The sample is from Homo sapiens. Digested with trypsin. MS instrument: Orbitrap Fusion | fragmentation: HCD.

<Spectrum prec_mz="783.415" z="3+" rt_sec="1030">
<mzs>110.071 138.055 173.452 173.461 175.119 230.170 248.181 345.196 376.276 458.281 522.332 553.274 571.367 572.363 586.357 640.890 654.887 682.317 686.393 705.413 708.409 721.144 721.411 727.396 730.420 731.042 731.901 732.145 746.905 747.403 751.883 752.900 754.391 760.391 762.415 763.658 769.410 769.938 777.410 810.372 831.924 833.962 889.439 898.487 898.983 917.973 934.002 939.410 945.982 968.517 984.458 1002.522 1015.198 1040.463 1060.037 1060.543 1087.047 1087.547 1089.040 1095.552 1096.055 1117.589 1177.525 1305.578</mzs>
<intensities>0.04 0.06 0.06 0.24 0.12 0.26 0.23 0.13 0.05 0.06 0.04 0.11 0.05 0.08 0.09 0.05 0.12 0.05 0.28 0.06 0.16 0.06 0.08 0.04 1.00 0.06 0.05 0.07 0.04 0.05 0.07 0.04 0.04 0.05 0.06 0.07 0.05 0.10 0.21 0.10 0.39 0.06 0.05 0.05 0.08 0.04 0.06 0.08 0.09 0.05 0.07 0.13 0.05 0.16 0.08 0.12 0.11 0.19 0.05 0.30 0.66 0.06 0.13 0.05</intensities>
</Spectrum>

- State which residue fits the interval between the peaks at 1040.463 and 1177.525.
  Subtraction gives 137.062, which matches the residue mass of histidine (H) (137.059).

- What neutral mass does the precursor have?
  Applying (m/z − 1.00728) × 3 yields 2347.223 Da.

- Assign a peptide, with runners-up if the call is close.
  (+229.16)-DIIDK(+229.16)QHTEQEASYGR
ID confidence: very high, 99%
Not ruled out: none found

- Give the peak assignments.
  y12 2+: 831.924
b4: 686.393
intact tag: 230.170
parent-H2O 3+: 777.410
y9: 1040.463
y10: 1177.525
b1: 345.196
y15 2+: 1002.522
b7 2+: 654.887
y1: 175.119
y5: 553.274
y7: 810.372
b9 2+: 769.938
b6 2+: 586.357
y14 2+: 945.982
y8: 939.410
b11 2+ isotope: 898.983
b12 2+: 934.002
b8 2+: 705.413
b10 2+: 833.962
b2: 458.281
b13-H2O 2+: 968.517
b11 2+: 898.487
y13 2+: 889.439
b3: 571.367
y6: 682.317
y11: 1305.578
b5 2+: 522.332
imm H: 110.071

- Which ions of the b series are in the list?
  b1, b2, b3, b4, b5, b6, b7, b8, b9, b10, b11 and b12.